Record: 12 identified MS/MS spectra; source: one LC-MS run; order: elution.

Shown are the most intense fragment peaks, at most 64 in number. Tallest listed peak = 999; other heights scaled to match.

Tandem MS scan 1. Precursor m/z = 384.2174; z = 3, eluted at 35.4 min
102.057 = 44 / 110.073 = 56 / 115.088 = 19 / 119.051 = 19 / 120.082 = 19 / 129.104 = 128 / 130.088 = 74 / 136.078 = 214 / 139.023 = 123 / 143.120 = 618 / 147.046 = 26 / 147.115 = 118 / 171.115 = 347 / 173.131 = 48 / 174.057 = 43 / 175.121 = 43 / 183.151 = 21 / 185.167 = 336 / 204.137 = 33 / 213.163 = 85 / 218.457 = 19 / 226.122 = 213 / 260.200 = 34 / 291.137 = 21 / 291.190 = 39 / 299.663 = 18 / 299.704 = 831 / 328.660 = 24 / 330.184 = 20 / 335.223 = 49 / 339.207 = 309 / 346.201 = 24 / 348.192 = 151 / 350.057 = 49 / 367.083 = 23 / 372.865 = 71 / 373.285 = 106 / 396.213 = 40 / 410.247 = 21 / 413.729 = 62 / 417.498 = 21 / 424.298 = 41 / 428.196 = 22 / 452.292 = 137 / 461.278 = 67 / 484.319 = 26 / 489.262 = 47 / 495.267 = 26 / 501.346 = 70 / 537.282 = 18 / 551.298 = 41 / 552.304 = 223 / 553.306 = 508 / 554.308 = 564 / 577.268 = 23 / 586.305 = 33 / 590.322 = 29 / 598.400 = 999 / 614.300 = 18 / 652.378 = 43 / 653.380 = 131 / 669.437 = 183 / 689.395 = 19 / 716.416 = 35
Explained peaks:
Imm-E 102.057
Imm-H 110.073
y(1)-H2O 129.104
y(1)-NH3 130.088
y(1) 147.115
y(2) 204.137
y(4)-H2O 330.184
y(10)³⁺ 346.201
y(4) 348.192
y(8)²⁺ 413.729
y(5) 461.278
y(6) 590.322
y(7) 689.395
Putative peptide: NPIHVEIGSGK
Posterior probability: 90%
Matched intensity: 11%
Backbone bonds with an ion: 8 of 10
Protein: tRNA (guanine-N(7)-)-methyltransferase (trmB, A0AB35FWL5)
Taxon: Leuconostoc gelidum
Order taken from the database: P2-I3, G8-S9

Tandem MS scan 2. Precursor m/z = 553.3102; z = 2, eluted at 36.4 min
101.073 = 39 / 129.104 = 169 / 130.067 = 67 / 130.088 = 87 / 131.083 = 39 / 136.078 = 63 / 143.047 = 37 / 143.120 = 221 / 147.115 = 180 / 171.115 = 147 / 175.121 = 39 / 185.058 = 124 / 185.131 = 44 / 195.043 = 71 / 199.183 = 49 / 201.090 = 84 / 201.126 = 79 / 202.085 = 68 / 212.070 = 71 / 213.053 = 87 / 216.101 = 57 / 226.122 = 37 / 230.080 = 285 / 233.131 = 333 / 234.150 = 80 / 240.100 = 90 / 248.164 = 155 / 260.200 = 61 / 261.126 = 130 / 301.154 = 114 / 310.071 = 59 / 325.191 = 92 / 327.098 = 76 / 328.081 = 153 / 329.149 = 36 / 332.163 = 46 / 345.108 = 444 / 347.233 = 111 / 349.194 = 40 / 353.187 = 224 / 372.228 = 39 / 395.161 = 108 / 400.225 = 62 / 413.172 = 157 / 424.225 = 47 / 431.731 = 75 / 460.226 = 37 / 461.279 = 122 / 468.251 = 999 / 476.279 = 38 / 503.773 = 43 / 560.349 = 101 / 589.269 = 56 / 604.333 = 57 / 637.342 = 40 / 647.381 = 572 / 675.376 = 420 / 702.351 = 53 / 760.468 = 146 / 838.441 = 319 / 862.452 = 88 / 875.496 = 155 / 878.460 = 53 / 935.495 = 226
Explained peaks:
Imm-Q 101.073
y(1)-H2O 129.104
y(1)-NH3 130.088
Imm-Y 136.078
a(2) 143.120
y(1) 147.115
b(2) 171.115
y(2) 234.150
internal-AQE 329.149
internal-APY 332.163
y(3) 347.233
internal-PYAQ 460.226
y(8)²⁺ 468.251
y(4) 476.279
y(9)²⁺ 503.773
internal-PYAQE 589.269
y(5) 604.333
y(6) 675.376
internal-PYAQEL 702.351
y(7) 838.441
y(8) 935.495
Putative peptide: VAPYAQELSK
Posterior probability: 90%
Matched intensity: 41%
Backbone bonds with an ion: 9 of 9
Order taken from the database: none
Likely interfering peptide: DNDISVNVTK/2 at m/z 552.79, with b(2) 230.080, y(2) 248.164, b(3) 345.108, y(4) 461.279, y(5) 560.349, y(6) 647.381, y(7) 760.468, y(8) 875.496

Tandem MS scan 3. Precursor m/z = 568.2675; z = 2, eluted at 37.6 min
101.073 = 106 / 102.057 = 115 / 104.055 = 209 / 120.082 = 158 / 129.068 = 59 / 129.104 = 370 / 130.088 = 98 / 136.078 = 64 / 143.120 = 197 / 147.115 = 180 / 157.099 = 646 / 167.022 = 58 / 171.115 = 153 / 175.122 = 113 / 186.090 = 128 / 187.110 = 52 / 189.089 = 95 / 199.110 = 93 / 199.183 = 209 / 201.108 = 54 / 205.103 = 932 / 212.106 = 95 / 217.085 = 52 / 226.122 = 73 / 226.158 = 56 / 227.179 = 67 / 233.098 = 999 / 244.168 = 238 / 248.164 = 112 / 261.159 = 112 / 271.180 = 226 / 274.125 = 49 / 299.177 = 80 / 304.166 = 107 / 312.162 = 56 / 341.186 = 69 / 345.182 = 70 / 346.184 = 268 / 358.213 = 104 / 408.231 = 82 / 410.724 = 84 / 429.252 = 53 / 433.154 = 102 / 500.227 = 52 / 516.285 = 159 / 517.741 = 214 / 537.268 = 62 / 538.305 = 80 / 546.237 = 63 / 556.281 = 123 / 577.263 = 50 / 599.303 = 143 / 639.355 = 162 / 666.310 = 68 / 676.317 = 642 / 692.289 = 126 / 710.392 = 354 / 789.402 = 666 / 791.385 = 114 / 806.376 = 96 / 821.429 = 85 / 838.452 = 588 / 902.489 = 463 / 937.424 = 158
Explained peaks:
Imm-Q 101.073
Imm-E 102.057
Imm-M 104.055
y(1)-H2O 129.104
y(1)-NH3 130.088
y(1) 147.115
a(2) 171.115
b(2) 199.110
y(2) 248.164
y(8)²⁺ 517.741
y(6) 806.376
y(7) 937.424
Putative peptide: TPMQWDETK
Posterior probability: 90%
Matched intensity: 16%
Backbone bonds with an ion: 5 of 8
Order taken from the database: Q4-E7
Likely interfering peptide: GAGIQATYTVR/2 at m/z 568.82, with b(2) 129.068, y(1) 175.122, b(3) 186.090, b(4) 299.177, y(4) 538.305, y(5) 639.355, y(6) 710.392, y(7) 838.452

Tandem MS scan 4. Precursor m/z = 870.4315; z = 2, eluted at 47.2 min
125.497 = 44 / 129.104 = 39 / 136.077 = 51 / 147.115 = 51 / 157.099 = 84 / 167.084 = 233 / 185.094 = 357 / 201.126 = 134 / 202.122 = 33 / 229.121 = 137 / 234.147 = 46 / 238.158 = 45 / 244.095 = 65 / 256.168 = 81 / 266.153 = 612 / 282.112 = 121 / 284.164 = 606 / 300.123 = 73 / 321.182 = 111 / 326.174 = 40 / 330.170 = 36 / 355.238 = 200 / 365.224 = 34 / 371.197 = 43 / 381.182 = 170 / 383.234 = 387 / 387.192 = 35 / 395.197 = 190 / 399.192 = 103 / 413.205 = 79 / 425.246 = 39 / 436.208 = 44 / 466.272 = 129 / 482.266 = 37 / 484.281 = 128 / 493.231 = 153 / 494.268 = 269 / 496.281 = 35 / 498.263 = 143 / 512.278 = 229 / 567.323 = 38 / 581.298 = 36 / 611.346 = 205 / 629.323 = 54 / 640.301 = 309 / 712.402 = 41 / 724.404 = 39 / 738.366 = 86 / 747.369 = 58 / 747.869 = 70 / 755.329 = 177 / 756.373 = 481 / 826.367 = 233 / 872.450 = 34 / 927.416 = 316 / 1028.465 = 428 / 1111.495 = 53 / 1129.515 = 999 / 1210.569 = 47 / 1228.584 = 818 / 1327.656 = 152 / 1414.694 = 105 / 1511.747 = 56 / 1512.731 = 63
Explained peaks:
y(1)-H2O 129.104
y(1) 147.115
internal-PS-CO 157.099
internal-PS-H2O 167.084
internal-PS 185.094
a(2) 201.126
b(2) 229.121
y(2) 234.147
internal-PSV-H2O 266.153
internal-DPS-H2O 282.112
internal-PSV 284.164
internal-DPS 300.123
y(3) 321.182
b(3) 326.174
internal-PSVV 383.234
b(4)-H2O 395.197
internal-DPSV 399.192
b(4) 413.205
y(4) 436.208
a(5) 484.281
y(5) 493.231
b(5)-H2O 494.268
b(5) 512.278
b(6) 611.346
y(6) 640.301
b(7) 712.402
y(15)-H2O²⁺ 747.369
y(15)-H2O²⁺ iso1 747.869
y(7) 755.329
y(15)²⁺ 756.373
y(8) 826.367
y(9) 927.416
y(10) 1028.465
y(11)-H2O 1111.495
y(11) 1129.515
y(12)-H2O 1210.569
y(12) 1228.584
y(13) 1327.656
y(14) 1414.694
y(15) 1511.747
Putative peptide: IDPSVVTTTADFGDSSK
Posterior probability: 99%
Matched intensity: 85%
Backbone bonds with an ion: 15 of 16
Order taken from the database: I1-D2

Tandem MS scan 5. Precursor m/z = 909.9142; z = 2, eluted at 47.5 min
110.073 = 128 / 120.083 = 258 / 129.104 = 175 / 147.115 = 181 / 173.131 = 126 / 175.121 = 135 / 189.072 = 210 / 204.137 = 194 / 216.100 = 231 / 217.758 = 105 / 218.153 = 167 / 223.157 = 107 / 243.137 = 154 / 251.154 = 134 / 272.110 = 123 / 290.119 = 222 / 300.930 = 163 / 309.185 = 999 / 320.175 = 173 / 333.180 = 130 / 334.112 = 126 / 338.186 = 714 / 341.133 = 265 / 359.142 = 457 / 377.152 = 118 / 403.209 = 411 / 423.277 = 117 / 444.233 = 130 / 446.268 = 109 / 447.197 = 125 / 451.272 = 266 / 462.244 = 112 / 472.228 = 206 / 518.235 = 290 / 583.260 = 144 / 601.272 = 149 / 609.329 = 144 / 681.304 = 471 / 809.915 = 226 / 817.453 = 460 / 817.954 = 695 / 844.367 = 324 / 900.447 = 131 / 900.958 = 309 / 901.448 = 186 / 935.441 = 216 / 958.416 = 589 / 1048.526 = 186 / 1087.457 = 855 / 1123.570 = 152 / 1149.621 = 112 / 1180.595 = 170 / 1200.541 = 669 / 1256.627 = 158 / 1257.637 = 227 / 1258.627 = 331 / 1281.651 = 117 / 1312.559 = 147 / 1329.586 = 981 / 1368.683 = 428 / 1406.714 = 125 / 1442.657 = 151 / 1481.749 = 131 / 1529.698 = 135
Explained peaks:
y(1) 175.121
b(2) 189.072
b(3)-H2O 272.110
b(3) 290.119
b(4)-H2O 359.142
b(4) 377.152
y(3) 403.209
b(5)-H2O 472.228
y(4) 518.235
b(6)-H2O 601.272
y(5) 681.304
y(6) 844.367
y(7) 958.416
y(8) 1087.457
y(9) 1200.541
y(10)-NH3 1312.559
y(10) 1329.586
y(11) 1442.657
y(12) 1529.698
Putative peptide: GMTSIEIENYYDNNR
Posterior probability: 99%
Matched intensity: 40%
Backbone bonds with an ion: 12 of 14
Order taken from the database: G1-M2

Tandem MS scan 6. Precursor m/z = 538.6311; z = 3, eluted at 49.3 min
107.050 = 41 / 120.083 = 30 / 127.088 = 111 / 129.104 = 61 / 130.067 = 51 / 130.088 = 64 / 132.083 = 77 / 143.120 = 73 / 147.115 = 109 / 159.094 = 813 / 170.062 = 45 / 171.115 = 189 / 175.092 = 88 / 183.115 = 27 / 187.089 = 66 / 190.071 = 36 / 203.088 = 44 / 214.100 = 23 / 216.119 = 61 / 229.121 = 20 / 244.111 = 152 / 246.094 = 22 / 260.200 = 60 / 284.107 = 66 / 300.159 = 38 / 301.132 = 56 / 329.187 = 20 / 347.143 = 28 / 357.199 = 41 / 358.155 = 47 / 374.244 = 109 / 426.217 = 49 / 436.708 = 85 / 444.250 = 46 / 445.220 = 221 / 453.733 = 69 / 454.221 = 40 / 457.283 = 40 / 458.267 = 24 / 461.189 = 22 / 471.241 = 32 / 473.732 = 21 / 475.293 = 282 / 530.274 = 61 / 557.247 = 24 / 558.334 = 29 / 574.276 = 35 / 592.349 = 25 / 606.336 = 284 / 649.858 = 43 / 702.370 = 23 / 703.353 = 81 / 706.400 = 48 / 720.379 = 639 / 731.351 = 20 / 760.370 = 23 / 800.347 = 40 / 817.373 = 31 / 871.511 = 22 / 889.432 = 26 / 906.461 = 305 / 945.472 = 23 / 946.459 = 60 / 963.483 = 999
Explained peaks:
y(1)-H2O 129.104
y(1)-NH3 130.088
y(1) 147.115
a(2) 175.092
b(2) 203.088
y(3)-H2O 329.187
y(4) 444.250
y(11)²⁺ 592.349
y(12)²⁺ 649.858
y(13)²⁺ 706.400
Putative peptide: AMLDALQDAKLPAEK
Posterior probability: 90%
Matched intensity: 9%
Backbone bonds with an ion: 5 of 14
Protein: 3-oxoacyl-[acyl-carrier-protein] synthase 2 (fabF, A0AB35FXD6)
Taxon: Leuconostoc gelidum
Order taken from the database: A1-M2, A5-L11, P12-E14

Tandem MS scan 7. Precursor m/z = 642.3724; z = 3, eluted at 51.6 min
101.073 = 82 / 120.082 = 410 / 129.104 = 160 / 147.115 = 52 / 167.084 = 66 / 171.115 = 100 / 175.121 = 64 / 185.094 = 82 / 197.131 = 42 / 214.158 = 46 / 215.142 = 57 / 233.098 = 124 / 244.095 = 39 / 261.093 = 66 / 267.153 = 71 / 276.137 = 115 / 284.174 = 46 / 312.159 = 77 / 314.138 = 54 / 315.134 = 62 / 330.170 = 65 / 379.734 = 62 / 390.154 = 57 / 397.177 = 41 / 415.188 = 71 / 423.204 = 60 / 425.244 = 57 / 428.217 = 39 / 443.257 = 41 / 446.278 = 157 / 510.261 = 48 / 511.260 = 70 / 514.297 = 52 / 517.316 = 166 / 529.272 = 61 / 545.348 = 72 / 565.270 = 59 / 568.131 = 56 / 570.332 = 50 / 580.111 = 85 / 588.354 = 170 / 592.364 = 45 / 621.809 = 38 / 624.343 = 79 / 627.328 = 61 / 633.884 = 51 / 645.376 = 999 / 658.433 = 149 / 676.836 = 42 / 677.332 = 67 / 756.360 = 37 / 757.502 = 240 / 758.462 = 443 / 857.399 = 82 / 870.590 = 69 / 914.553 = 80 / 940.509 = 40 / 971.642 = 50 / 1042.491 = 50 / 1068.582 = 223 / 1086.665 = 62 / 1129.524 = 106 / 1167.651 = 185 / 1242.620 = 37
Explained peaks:
internal-LG 171.115
y(1) 175.121
internal-DAG 244.095
y(8)²⁺ 379.734
y(4) 446.278
y(5) 517.316
y(6) 588.354
y(7) 645.376
y(8) 758.462
y(10) 914.553
b(11) 1068.582
b(12) 1167.651
Putative peptide: VKLAELGNDAGVIGAASLAR
Posterior probability: 90%
Matched intensity: 41%
Backbone bonds with an ion: 8 of 19
Order taken from the database: V1-A10, S17-A19

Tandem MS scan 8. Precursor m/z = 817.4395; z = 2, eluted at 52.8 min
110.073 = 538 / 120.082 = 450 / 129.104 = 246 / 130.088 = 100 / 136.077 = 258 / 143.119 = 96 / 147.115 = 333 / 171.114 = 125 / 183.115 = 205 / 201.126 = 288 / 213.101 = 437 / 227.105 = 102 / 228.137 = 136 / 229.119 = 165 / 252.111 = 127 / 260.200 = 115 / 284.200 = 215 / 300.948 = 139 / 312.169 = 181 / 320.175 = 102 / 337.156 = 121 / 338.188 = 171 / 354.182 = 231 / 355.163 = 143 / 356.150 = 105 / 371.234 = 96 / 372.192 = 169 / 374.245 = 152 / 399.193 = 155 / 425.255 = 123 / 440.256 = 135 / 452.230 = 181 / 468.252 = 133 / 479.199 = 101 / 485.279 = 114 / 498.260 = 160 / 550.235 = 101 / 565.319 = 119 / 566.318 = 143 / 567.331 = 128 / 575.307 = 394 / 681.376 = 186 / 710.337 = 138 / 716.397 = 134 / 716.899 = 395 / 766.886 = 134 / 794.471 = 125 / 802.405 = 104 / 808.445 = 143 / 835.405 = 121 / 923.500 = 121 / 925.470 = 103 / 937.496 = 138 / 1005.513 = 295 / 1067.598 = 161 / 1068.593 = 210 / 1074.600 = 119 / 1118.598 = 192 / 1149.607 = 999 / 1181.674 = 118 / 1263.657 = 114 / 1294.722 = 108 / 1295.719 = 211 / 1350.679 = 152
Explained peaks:
Imm-H 110.073
a(2) 143.119
b(2) 171.114
y(2) 213.101
b(3) 284.200
y(3) 312.169
internal-PEE 356.150
b(4) 371.234
internal-GISN 372.192
y(4) 425.255
b(5)-NH3 468.252
b(5) 485.279
y(6) 567.331
y(11)²⁺ 575.307
y(7) 681.376
y(8) 794.471
parent-H2O²⁺ 808.445
y(9) 923.500
y(11) 1149.607
y(12) 1263.657
y(13) 1350.679
Putative peptide: LGISNPEELNAAIVHG
Posterior probability: 99%
Matched intensity: 39%
Backbone bonds with an ion: 11 of 15
Order taken from the database: L1-G2, P6-E7, H15-G16

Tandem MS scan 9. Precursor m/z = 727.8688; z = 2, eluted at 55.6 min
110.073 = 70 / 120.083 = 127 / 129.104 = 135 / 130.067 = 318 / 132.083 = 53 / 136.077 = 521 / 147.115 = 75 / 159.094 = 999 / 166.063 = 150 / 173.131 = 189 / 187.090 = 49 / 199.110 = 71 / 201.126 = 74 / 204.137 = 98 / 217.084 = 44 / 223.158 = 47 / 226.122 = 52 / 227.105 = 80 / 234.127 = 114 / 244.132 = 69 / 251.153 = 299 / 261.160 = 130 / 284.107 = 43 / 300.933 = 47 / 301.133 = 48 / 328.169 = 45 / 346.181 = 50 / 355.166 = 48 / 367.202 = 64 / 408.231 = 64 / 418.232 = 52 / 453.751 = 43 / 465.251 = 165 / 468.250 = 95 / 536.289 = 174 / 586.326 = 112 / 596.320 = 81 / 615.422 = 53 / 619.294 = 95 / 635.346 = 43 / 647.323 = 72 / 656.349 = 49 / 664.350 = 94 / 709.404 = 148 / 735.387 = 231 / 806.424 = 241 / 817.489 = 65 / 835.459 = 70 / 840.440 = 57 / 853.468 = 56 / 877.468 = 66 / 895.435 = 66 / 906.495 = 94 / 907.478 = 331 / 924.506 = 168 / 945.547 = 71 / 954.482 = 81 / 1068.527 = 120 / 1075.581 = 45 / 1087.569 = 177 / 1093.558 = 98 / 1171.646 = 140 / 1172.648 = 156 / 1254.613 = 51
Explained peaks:
y(1)-H2O 129.104
Imm-Y 136.077
y(1) 147.115
Imm-W 159.094
a(2) 173.131
b(2) 201.126
y(2) 204.137
y(3) 367.202
y(4) 468.250
y(10)-NH3²⁺ 619.294
y(6) 709.404
y(7) 840.440
y(8) 954.482
y(9) 1068.527
y(10) 1254.613
Putative peptide: SLWNNMLQTYGK
Posterior probability: 99%
Matched intensity: 36%
Backbone bonds with an ion: 9 of 11
Order taken from the database: S1-L2, L7-Q8
Likely interfering peptide: IHPTFLGSAYWTAAQAGFNK/3 at m/z 727.38, with b(2) 251.153, y(2) 261.160, y(3) 408.231, y(4) 465.251, y(5) 536.289, y(6) 664.350, y(7) 735.387, y(8) 806.424, b(8) 853.468, y(9) 907.478, b(9) 924.506, b(10) 1087.569, y(10) 1093.558

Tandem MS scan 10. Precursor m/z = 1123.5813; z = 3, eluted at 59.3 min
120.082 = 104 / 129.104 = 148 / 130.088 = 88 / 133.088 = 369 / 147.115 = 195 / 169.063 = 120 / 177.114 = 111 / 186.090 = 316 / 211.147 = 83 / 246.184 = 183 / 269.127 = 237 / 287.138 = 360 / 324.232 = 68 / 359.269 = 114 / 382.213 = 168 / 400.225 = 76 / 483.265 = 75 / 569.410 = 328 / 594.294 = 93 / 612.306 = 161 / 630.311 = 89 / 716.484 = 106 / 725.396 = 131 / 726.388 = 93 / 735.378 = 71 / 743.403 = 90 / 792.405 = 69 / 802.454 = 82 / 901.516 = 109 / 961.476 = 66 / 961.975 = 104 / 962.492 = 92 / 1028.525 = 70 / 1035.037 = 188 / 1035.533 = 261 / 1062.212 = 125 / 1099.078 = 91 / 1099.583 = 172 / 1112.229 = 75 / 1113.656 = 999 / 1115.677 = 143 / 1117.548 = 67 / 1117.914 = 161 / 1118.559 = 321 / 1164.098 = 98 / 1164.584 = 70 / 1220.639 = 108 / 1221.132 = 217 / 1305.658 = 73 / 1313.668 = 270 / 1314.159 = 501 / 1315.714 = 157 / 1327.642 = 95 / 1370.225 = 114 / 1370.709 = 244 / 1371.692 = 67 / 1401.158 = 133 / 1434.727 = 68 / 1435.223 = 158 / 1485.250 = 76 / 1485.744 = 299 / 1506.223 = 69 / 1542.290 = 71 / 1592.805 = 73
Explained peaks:
Imm-F 120.082
y(1)-H2O 129.104
y(1)-NH3 130.088
y(1) 147.115
b(2)-NH3 169.063
b(2) 186.090
y(2) 246.184
b(3)-H2O 269.127
b(3) 287.138
internal-PLL 324.232
y(3) 359.269
b(4)-H2O 382.213
b(4) 400.225
b(5)-H2O 483.265
y(5) 569.410
b(6)-H2O 612.306
b(6) 630.311
y(6) 716.484
b(7)-H2O 725.396
b(7) 743.403
y(18)²⁺ 1035.037
y(18)²⁺ iso1 1035.533
y(19)²⁺ 1099.078
y(19)²⁺ iso1 1099.583
parent-NH3³⁺ 1117.914
y(21)²⁺ 1220.639
y(21)²⁺ iso1 1221.132
y(22)²⁺ 1313.668
y(22)²⁺ iso1 1314.159
y(23)²⁺ 1370.225
y(24)²⁺ 1434.727
y(24)²⁺ iso1 1435.223
y(25)²⁺ 1485.250
Putative peptide: GQTLTEIWNEKPELFGGHDENQEFPLLVK
Posterior probability: 90%
Matched intensity: 55%
Backbone bonds with an ion: 14 of 28
Protein: Mannose-6-phosphate isomerase (KII88_09035, A0AB35G1C0)
Taxon: Leuconostoc gelidum
Order taken from the database: G1-Q2, N9-E10, P12-E23, P25-L26

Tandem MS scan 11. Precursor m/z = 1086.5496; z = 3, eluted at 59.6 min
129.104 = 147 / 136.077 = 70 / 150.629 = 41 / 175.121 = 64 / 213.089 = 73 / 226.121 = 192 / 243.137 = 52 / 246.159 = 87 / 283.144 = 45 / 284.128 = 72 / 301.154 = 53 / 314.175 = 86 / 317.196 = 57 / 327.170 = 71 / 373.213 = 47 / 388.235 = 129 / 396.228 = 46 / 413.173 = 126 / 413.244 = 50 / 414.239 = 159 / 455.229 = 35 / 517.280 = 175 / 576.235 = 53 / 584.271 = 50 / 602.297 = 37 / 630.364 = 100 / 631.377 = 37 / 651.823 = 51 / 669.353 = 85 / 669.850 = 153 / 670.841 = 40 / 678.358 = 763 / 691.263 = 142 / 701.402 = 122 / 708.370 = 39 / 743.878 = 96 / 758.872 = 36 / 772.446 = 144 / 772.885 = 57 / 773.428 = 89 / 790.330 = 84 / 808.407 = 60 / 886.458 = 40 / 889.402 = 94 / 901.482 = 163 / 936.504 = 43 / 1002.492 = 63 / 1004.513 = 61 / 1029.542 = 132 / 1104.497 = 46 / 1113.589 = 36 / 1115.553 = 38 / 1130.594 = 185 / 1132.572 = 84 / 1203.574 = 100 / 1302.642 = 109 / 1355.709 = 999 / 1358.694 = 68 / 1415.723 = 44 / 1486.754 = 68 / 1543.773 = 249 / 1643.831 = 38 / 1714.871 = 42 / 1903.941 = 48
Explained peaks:
Imm-Y 136.077
y(1) 175.121
internal-PD 213.089
internal-PQ 226.121
internal-IE 243.137
y(2) 246.159
b(3)-H2O 283.144
b(3)-NH3 284.128
b(3) 301.154
internal-DVV 314.175
y(3) 317.196
internal-PQT 327.170
y(4) 388.235
b(4)-H2O 396.228
internal-PDAE 413.173
internal-VIEA 413.244
b(4) 414.239
internal-PQTQ 455.229
y(5) 517.280
internal-PDAEY 576.235
internal-PQTQE 584.271
y(6) 630.364
b(12)²⁺ 651.823
y(13)-H2O²⁺ 669.353
y(13)-NH3²⁺ 669.850
y(13)²⁺ 678.358
internal-PDAEYD 691.263
y(7) 701.402
b(13)²⁺ 708.370
y(14)²⁺ 743.878
y(8) 772.446
b(14)²⁺ 772.885
b(15)²⁺ 808.407
b(17)²⁺ 886.458
y(9) 901.482
y(10) 1029.542
b(10) 1104.497
y(11) 1130.594
b(11) 1203.574
b(12) 1302.642
y(13) 1355.709
b(13) 1415.723
y(14) 1486.754
y(15) 1543.773
b(16) 1714.871
Putative peptide: GDKIPDAEYDVVIEAVGMPQTQEAAIEAAAR
Posterior probability: 99%
Matched intensity: 84%
Backbone bonds with an ion: 22 of 30
Protein: Zinc-dependent alcohol dehydrogenase family protein (KII88_01880, A0AB35FY11)
Taxon: Leuconostoc gelidum
Order taken from the database: G1-K3, P5-D10, P19-Q20

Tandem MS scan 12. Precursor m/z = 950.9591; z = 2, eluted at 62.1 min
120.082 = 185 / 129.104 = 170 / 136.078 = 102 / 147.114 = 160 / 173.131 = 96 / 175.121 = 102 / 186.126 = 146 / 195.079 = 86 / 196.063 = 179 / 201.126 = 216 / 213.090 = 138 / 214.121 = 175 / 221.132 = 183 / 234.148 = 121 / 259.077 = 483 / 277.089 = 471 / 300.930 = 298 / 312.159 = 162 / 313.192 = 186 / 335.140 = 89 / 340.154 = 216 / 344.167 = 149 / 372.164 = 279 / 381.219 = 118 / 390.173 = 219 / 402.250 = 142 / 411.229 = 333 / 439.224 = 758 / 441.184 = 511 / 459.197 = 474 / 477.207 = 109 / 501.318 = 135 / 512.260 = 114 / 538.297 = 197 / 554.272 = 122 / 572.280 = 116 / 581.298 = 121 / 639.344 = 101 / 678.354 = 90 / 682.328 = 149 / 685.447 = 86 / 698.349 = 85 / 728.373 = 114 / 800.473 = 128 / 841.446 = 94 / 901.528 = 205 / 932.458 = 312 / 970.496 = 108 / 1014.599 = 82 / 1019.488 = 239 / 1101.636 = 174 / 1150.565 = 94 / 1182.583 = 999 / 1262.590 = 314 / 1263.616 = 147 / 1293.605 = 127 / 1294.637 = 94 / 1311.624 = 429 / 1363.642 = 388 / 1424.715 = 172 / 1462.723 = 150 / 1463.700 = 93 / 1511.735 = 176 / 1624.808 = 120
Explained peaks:
Imm-F 120.082
y(1)-H2O 129.104
y(1) 147.114
b(2)-CH4SO 213.090
b(2)-H2O 259.077
b(2) 277.089
b(3)-H2O 372.164
b(3) 390.173
b(4)-H2O 459.197
b(4) 477.207
b(5)-H2O 572.280
y(5) 581.298
y(6) 728.373
y(7) 841.446
y(8) 970.496
y(10) 1182.583
y(11)-H2O 1293.605
y(11) 1311.624
y(12) 1424.715
y(13) 1511.735
y(14) 1624.808
Putative peptide: EM[Oxidation]LSIEPDELFADTFK
Posterior probability: 99%
Matched intensity: 40%
Backbone bonds with an ion: 10 of 15
Protein: HD domain-containing protein (KII88_07120, A0AB35G0I7)
Taxon: Leuconostoc gelidum
Order taken from the database: E1-M2, P7-D8, A12-F15

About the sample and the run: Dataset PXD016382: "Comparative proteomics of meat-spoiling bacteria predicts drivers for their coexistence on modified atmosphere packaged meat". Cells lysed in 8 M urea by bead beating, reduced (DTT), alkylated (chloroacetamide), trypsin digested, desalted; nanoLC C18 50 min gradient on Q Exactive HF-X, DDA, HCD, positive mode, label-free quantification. Experimental condition: material: bacterial cells; medium: meat simulation medium; time: exponential growth phase. Digestion: trypsin. Instrument used: Q Exactive HF-X. Fragmentation used: HCD.